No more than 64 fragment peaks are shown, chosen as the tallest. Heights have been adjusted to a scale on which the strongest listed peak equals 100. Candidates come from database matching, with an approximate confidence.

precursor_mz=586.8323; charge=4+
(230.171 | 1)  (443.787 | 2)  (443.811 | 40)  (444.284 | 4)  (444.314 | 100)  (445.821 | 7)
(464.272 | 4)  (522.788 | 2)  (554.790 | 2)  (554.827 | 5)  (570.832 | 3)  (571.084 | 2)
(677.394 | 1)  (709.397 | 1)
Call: (tmt)-K(tmt)EM(ox)GTPLADTPTRPVTR (about even, 60%)
Identified fragments:
464.27  y8++
709.40  b9++
570.83  parent-CH4SO++++
230.17  tag ion
571.08  parent-CH4SO++++ M+1

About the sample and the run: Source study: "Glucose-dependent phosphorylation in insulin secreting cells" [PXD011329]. The sample was taken from Rattus norvegicus. Sample details: strain: INS-1E; material: cell lysate; medium: Krebs-Ringer bicarbonate HEPES buffer; multiplexed conditions: high glucose 16.7 mM and low glucose 2.5 mM at 5, 30 and 60 min. Proteolysis was carried out with trypsin. Instrument for these spectra: LTQ Orbitrap Elite.